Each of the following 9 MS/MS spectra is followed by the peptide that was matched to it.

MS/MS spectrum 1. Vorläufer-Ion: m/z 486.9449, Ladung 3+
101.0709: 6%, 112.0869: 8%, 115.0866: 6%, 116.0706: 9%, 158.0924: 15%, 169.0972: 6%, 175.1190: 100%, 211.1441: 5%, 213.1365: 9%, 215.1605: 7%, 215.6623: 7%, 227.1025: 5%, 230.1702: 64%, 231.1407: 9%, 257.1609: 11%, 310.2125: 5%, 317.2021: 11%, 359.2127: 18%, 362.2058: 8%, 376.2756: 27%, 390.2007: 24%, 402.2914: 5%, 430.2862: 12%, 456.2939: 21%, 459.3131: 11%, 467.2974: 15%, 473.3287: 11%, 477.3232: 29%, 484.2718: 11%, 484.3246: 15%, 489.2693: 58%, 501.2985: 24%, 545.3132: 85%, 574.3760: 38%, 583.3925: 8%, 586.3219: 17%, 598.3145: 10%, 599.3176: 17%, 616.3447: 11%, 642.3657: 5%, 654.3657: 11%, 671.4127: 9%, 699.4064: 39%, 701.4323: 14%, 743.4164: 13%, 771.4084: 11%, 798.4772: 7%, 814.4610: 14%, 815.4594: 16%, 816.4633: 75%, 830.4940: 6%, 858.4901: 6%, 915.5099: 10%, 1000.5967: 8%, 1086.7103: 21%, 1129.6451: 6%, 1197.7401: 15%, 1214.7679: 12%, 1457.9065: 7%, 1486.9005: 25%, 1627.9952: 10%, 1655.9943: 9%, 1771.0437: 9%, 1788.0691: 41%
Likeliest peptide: [+229.1629]-SLDPENPTK[+229.1629], confident
Theoretical neutral mass: 1457.8132 Da | Mass error: -0.2 ppm | Cleavage: one end was not made by the enzyme
Fragment matches: {"y1 +K[+229.1629]": 376.2756, "y2 +T": 477.3232, "y3 +P": 574.3760, "b1 +[+229.1629]-S": 317.2021, "b2 +L": 430.2862, "b3 +D": 545.3132, "b4 +P": 642.3657, "b5 +E": 771.4084, "y2-H2O": 459.3131, "a2": 402.2914, "a5": 743.4164, "intact tag": 230.1702}

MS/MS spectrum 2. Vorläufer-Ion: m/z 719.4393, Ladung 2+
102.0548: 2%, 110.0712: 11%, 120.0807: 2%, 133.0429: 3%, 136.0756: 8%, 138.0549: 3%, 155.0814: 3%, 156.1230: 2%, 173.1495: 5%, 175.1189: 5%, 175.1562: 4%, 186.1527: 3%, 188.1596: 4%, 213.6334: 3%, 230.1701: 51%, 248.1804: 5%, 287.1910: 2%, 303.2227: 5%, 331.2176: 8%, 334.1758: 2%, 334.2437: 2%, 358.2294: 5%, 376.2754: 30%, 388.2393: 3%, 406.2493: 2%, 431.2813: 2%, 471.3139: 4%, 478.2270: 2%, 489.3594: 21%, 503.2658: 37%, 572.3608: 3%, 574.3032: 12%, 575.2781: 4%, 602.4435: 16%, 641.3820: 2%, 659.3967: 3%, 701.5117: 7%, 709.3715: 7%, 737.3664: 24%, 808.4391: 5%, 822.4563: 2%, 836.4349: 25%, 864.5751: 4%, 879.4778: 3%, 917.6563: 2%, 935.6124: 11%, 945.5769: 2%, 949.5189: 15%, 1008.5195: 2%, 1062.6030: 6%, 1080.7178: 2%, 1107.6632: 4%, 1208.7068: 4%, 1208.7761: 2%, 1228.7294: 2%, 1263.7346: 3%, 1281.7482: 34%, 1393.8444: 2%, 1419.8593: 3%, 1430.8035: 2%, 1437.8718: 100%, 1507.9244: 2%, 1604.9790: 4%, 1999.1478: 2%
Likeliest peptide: [+229.1629]-TGDAYVILK[+229.1629], confident
Theoretical neutral mass: 1436.8645 Da | Mass error: -0.3 ppm | Cleavage: one end was not made by the enzyme
Fragment matches: {"y1 +K[+229.1629]": 376.2754, "y2 +L": 489.3594, "y3 +I": 602.4435, "y4 +V": 701.5117, "y5 +Y": 864.5751, "y6 +A": 935.6124, "y8 +GD": 1107.6632, "b1 +[+229.1629]-T": 331.2176, "b2 +G": 388.2393, "b3 +D": 503.2658, "b4 +A": 574.3032, "b5 +Y": 737.3664, "b6 +V": 836.4349, "b7 +I": 949.5189, "b8 +L": 1062.6030, "a1": 303.2227, "a5": 709.3715, "a6": 808.4391, "prec": 1437.8718, "int AYV": 334.1758, "immonium Y": 136.0756, "intact tag": 230.1701}

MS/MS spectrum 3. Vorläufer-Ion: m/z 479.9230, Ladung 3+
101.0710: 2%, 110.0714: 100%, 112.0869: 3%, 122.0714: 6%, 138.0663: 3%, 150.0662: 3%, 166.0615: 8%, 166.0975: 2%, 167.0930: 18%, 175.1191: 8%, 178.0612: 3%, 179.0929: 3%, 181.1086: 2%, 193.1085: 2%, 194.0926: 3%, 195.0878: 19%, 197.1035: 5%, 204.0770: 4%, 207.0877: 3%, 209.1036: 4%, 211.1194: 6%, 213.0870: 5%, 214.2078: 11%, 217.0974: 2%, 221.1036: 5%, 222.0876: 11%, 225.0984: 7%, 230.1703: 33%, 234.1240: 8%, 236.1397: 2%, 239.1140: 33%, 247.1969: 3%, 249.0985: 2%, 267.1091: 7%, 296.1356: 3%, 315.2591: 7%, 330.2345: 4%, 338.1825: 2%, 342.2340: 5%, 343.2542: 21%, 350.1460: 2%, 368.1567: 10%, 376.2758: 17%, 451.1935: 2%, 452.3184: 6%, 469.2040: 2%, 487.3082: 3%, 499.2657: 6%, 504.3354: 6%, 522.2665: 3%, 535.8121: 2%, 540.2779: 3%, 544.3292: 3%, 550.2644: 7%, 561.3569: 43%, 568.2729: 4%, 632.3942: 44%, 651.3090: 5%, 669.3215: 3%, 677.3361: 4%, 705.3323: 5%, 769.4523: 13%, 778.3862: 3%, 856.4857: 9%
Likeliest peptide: THETLSHAGQK[+229.1629], fairly confident
Theoretical neutral mass: 1436.7575 Da | Mass error: -7.2 ppm
Fragment matches: {"y1 +K[+229.1629]": 376.2758, "y2 +Q": 504.3354, "y3 +G": 561.3569, "y4 +A": 632.3942, "y5 +H": 769.4523, "y6 +S": 856.4857, "y8++ +TL": 535.8121, "b2 +TH": 239.1140, "b3 +E": 368.1567, "b4 +T": 469.2040, "b6 +LS": 669.3215, "y2-NH3": 487.3082, "y3-NH3": 544.3292, "b2-H2O": 221.1036, "b3-H2O": 350.1460, "b4-H2O": 451.1935, "b6-H2O": 651.3090, "a2": 211.1194, "int HA-CO": 181.1086, "int SH-CO": 197.1035, "int SH-H2O": 207.0877, "int HA": 209.1036, "int SH": 225.0984, "int HE-H2O": 249.0985, "int HE": 267.1091, "int SHA": 296.1356, "int LSH": 338.1825, "immonium Q": 101.0710, "immonium H": 110.0714, "intact tag": 230.1703}

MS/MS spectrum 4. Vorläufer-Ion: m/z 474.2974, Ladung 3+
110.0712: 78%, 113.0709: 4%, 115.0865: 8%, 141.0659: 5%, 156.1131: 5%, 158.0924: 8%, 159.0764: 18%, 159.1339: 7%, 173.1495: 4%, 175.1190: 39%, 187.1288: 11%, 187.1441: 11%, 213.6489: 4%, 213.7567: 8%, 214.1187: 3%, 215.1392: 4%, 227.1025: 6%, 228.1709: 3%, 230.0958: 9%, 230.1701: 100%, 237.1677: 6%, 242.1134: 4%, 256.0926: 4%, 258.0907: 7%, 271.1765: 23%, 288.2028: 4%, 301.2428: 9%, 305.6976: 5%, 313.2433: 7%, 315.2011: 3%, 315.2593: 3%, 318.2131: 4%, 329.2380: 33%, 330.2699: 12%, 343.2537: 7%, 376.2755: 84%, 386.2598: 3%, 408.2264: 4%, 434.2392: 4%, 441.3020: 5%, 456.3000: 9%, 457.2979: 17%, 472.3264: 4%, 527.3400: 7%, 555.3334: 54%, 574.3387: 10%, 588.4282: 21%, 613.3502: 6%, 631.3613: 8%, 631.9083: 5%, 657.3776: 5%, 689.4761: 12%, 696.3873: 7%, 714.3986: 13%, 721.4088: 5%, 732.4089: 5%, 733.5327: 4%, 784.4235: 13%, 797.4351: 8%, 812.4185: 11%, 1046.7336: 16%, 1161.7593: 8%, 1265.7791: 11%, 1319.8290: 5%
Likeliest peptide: TGTDK[+229.1629]TLVK[+229.1629], confident
Theoretical neutral mass: 1419.8703 Da | Mass error: +0.1 ppm
Fragment matches: {"y1 +K[+229.1629]": 376.2755, "y3 +LV": 588.4282, "y4 +T": 689.4761, "y5 +K[+229.1629]": 1046.7336, "y6 +D": 1161.7593, "y7++ +T": 631.9083, "y8 +G": 1319.8290, "b2 +TG": 159.0764, "b5 +TDK[+229.1629]": 732.4089, "b2-H2O": 141.0659, "b3-H2O": 242.1134, "b5-H2O": 714.3986, "b6-H2O++": 408.2264, "int TDK[+229.1629]": 574.3387, "int GTDK[+229.1629]": 631.3613, "intact tag": 230.1701}

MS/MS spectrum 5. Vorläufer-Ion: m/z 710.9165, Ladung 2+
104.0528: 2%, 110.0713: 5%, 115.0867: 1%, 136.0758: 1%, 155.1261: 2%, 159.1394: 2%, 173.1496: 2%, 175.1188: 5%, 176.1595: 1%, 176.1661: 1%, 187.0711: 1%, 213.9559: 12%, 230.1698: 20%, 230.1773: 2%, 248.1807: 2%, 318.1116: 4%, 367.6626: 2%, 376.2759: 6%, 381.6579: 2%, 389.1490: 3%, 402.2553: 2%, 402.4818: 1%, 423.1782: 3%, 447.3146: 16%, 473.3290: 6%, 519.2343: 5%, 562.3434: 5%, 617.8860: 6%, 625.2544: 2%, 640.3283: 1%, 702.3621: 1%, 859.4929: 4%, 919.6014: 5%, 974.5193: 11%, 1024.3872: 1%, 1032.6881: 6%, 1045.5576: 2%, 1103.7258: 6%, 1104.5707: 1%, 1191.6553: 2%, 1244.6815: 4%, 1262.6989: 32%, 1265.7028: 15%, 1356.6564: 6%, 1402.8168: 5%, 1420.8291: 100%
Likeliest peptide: GEMALK[+229.1629]DAK[+229.1629], confident
Theoretical neutral mass: 1419.8161 Da | Mass error: +1.6 ppm
Fragment matches: {"y1 +K[+229.1629]": 376.2759, "y2 +A": 447.3146, "y3 +D": 562.3434, "y4 +K[+229.1629]": 919.6014, "y5 +L": 1032.6881, "y6 +A": 1103.7258, "y7++ +M": 617.8860, "b2 +GE": 187.0711, "b3 +M": 318.1116, "b4 +A": 389.1490, "b6 +LK[+229.1629]": 859.4929, "b7 +D": 974.5193, "b8 +A": 1045.5576, "prec": 1420.8291, "immonium M": 104.0528, "intact tag": 230.1698}

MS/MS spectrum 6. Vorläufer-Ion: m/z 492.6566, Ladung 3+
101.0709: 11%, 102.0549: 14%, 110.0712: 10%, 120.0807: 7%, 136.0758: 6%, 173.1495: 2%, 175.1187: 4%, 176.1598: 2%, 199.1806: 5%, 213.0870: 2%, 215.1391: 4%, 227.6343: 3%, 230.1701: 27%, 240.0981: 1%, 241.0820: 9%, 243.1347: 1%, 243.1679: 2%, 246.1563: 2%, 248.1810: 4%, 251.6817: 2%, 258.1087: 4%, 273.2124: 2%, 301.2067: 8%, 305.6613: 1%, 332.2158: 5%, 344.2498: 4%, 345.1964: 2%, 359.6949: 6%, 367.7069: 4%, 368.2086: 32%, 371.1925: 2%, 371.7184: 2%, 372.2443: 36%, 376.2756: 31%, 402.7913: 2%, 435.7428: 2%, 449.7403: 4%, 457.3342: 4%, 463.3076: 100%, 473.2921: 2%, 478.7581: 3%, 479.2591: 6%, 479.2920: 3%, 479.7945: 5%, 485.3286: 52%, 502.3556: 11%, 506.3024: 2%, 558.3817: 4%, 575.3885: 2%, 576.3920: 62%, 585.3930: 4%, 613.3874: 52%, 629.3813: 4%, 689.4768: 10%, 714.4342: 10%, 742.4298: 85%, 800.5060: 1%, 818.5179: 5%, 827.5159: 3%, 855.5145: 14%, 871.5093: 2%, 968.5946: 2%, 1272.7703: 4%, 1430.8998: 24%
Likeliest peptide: [+229.1629]-AALQEK[+229.1629]K[+229.1629] at M+1, confident
Theoretical neutral mass: 1473.9487 Da
Fragment matches: {"y1 +K[+229.1629]": 376.2756, "b1 +[+229.1629]-A": 301.2067, "b2 +A": 372.2443, "b3 +L": 485.3286, "b4 +Q": 613.3874, "b5 +E": 742.4298, "a1": 273.2124, "a2": 344.2498, "a3": 457.3342, "a4": 585.3930, "a5": 714.4342, "int LQE": 371.1925, "immonium Q": 101.0709, "immonium E": 102.0549, "intact tag": 230.1701}

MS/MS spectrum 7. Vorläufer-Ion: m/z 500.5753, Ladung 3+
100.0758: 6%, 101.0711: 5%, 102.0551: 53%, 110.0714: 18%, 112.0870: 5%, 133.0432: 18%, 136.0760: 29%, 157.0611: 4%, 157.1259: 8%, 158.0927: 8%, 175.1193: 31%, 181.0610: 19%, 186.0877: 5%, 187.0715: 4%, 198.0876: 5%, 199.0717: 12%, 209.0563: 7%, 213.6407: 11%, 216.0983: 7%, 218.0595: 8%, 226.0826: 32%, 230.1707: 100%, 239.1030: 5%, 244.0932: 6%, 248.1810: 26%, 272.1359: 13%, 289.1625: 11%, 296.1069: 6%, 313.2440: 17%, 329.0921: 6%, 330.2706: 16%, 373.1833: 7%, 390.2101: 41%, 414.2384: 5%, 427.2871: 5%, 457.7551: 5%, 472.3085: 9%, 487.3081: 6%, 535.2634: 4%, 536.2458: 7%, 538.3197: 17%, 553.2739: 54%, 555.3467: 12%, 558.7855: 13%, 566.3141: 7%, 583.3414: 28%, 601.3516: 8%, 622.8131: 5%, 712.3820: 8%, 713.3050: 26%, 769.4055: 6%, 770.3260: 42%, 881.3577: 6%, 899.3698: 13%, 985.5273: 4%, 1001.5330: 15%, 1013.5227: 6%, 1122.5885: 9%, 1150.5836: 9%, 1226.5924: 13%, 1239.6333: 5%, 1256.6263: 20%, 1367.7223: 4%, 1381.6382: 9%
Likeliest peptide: ENK[+229.1629]EGC[+57.0215]YTNR, confident
Theoretical neutral mass: 1498.7037 Da | Mass error: +0.2 ppm
Fragment matches: {"y1 +R": 175.1193, "y2 +N": 289.1625, "y3 +T": 390.2101, "y4 +Y": 553.2739, "y5 +C[+57.0215]": 713.3050, "y6 +G": 770.3260, "y7 +E": 899.3698, "y8 +K[+229.1629]": 1256.6263, "b2 +EN": 244.0932, "b3 +K[+229.1629]": 601.3516, "y1-NH3": 158.0927, "y2-NH3": 272.1359, "y3-NH3": 373.1833, "y4-H2O": 535.2634, "y4-NH3": 536.2458, "y7-H2O": 881.3577, "b2-H2O": 226.0826, "b3-H2O": 583.3414, "b4-H2O": 712.3820, "b5-H2O": 769.4055, "a1": 102.0551, "a2": 216.0983, "int EG": 187.0715, "int GC[+57.0215]": 218.0595, "int NK[+229.1629]": 472.3085, "int K[+229.1629]E": 487.3081, "immonium R-NH3": 112.0870, "immonium C(cam)": 133.0432, "immonium Y": 136.0760, "intact tag": 230.1707}

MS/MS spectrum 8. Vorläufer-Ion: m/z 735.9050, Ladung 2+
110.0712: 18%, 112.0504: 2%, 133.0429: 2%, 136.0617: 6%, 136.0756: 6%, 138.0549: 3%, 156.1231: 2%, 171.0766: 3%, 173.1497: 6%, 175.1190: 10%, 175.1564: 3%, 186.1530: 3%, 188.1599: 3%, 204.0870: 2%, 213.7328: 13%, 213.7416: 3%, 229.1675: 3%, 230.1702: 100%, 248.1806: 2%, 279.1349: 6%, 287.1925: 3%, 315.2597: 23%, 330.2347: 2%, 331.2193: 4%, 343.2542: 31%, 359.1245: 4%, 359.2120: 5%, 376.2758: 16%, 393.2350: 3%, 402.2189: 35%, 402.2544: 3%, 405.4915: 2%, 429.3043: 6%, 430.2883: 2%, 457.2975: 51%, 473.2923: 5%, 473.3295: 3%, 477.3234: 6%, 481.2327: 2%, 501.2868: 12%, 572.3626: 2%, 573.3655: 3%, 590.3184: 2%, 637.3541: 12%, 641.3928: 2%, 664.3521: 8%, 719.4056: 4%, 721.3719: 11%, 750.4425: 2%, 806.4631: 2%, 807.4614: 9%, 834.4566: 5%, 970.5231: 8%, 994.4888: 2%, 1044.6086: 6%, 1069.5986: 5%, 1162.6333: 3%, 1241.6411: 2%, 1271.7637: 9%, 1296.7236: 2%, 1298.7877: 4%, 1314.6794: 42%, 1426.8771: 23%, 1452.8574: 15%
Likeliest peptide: [+229.1629]-GDVYGIC[+57.0215]TK[+229.1629], confident
Theoretical neutral mass: 1469.7954 Da | Mass error: +0.0 ppm | Cleavage: one end was not made by the enzyme
Fragment matches: {"y1 +K[+229.1629]": 376.2758, "y2 +T": 477.3234, "y3 +C[+57.0215]": 637.3541, "y4 +I": 750.4425, "y5 +G": 807.4614, "y6 +Y": 970.5231, "y7 +V": 1069.5986, "b1 +[+229.1629]-G": 287.1925, "b2 +D": 402.2189, "b3 +V": 501.2868, "b4 +Y": 664.3521, "b5 +G": 721.3719, "b6 +I": 834.4566, "b7 +C[+57.0215]": 994.4888, "a3": 473.2923, "a6": 806.4631, "immonium C(cam)": 133.0429, "immonium Y": 136.0756, "intact tag": 230.1702}

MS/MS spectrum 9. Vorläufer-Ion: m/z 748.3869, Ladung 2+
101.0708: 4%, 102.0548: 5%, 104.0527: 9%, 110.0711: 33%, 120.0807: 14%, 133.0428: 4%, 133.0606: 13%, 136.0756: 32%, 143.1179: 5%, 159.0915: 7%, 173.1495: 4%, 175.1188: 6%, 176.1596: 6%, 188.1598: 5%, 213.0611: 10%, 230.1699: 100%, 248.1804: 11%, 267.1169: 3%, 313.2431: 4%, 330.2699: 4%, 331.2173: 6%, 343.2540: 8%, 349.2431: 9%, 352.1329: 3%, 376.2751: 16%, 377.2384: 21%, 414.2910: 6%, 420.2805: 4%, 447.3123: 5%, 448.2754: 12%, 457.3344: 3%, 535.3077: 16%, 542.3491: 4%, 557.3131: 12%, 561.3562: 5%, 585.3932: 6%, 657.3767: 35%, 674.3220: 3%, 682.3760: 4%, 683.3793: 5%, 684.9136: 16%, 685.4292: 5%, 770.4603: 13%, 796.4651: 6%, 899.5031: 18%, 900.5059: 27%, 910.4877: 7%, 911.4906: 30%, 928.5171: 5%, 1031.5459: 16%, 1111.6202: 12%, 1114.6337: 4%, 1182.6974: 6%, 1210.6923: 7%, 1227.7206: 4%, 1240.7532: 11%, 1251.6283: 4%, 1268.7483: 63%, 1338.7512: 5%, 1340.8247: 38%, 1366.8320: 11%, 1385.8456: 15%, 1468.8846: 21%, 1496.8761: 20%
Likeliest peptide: [+229.1629]-IAQDLEMYGIN, fairly confident
Theoretical neutral mass: 1494.7591 Da | Mass error: +0.1 ppm | Cleavage: one end was not made by the enzyme
Fragment matches: {"y1 +N": 133.0606, "b1 +[+229.1629]-I": 343.2540, "b2 +A": 414.2910, "b3 +Q": 542.3491, "b4 +D": 657.3767, "b5 +L": 770.4603, "b6 +E": 899.5031, "immonium Q": 101.0708, "immonium E": 102.0548, "immonium M": 104.0527, "immonium Y": 136.0756, "intact tag": 230.1699}

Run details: Sampled organism(s): Homo sapiens. The digestion used trypsin. The instrument used was Q Exactive HF-X. Peaks come from MaxQuant's processed lists, in which most multiply charged fragments are given as 1+.